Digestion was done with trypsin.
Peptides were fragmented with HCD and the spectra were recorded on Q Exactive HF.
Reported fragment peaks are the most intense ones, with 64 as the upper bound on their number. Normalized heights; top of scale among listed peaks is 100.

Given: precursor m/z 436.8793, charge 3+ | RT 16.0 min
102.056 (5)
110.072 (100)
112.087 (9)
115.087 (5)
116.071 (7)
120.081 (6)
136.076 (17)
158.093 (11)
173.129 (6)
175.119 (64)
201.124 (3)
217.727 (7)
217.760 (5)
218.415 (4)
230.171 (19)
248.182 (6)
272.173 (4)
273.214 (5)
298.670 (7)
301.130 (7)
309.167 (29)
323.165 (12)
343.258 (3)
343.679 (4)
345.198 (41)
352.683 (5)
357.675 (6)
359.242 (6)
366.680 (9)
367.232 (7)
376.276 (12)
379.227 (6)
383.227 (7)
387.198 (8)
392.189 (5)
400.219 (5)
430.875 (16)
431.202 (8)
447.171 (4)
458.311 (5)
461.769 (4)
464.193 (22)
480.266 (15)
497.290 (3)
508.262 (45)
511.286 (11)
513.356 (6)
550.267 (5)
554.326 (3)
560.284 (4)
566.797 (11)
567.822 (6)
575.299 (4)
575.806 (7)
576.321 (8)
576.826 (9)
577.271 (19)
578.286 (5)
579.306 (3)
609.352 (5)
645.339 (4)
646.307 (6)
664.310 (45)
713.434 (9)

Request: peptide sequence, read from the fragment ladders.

The uncharged mass of the precursor at m/z 436.8793 (3+) is 1307.616 Da.

y series, read from the C-terminus, beginning at water plus a proton (19.018):
y1 175.119: +156.101 = R
y3 464.193: +289.074 = a gap consistent with C(+57.02) + E
y4 577.271: +113.078 = L/I
y5 664.310: +87.039 = S
Beyond the last y ion, up to the whole peptide (MH+): 644.31 = an open gap

Beginning at a proton (1.007), read the b ions from the N-terminus:
b1 345.198: +344.191 = D with the terminal +229.16
b2 508.262: +163.064 = Y

Across the two ladders, b 508.262 to the complement of y 664.310: 137.06 = H

Result: [+229.1629]-DYHSL(289.074 Da)R, incomplete where a mass is shown. Mass does not tell L from I, so L stands for either.

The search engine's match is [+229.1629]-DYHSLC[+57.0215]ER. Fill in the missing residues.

289.074 Da is C[+57.0215]E, whose residues add up to 289.073.
Total: 1307.613 Da calculated, 1307.616 Da from the precursor.

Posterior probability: 99%
Labelled peaks:
* 175.119 = y1
* 464.193 = y3
* 577.271 = y4
* 664.310 = y5
* 345.198 = b1
* 508.262 = b2
* 323.165 = b3++
* 366.680 = b4++
* 158.093 = y1-NH3
* 447.171 = y3-NH3
* 357.675 = b4-H2O++
* 480.266 = a2
* 430.875 = precursor-H2O+++
* 431.202 = precursor-NH3+++
* 173.129 = SL-CO internal
* 201.124 = SL internal
* 301.130 = YH internal
* 102.056 = imm(E)
* 110.072 = imm(H)
* 112.087 = imm(R-NH3)
* 136.076 = imm(Y)
* 230.171 = whole tag